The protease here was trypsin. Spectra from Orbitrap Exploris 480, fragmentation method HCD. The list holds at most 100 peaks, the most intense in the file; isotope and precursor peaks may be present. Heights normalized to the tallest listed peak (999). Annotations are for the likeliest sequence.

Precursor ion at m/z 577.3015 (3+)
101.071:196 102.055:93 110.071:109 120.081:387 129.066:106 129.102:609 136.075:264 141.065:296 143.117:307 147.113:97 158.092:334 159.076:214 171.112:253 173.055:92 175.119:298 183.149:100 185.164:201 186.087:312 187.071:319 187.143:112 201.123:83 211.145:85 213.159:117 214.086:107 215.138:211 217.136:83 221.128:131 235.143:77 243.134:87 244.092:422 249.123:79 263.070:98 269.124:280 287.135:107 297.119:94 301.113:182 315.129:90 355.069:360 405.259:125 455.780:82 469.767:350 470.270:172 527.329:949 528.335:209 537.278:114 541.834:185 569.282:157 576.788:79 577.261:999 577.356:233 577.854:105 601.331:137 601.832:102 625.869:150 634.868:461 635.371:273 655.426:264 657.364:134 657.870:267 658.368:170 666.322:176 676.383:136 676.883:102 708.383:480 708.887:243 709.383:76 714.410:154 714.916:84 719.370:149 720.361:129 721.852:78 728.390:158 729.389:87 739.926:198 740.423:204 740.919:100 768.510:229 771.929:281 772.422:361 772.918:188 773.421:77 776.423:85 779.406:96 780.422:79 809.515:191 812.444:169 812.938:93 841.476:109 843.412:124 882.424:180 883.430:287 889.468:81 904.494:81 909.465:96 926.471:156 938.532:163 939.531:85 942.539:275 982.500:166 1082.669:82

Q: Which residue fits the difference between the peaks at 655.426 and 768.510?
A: With a residue mass of 113.084, leucine or isoleucine (L/I) matches the gap of 113.084.

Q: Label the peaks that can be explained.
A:
y_1 175.119
y_5 527.329
y_6 655.426
y_7 768.510
y_10 1082.669
y_10++ 541.834
y_12++ 634.868
y_13++ 708.383
y_15++ 772.422
b_2 187.071
b_3 244.092
b_4 315.129
y_1-NH3 158.092
y_12-H2O++ 625.869
y_13-CH4SO++ 676.383
b_4-H2O 297.119
a_2 159.076
a_4 287.135
y_5 isotope 528.335
y_12++ isotope 635.371
y_13-CH4SO++ isotope 676.883
y_13++ isotope 708.887
y_13++ 2nd isotope 709.383
y_15++ isotope 772.918
y_15++ 2nd isotope 773.421

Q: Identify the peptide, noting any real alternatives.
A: ADGAM[+15.9949]DASNLLKPALAR
Conf.: 0.99
Apparently also in the isolation window: QTFLEFSQR (2+), giving y_4 537.278, y_5 666.322, y_6 779.406, y_7 926.471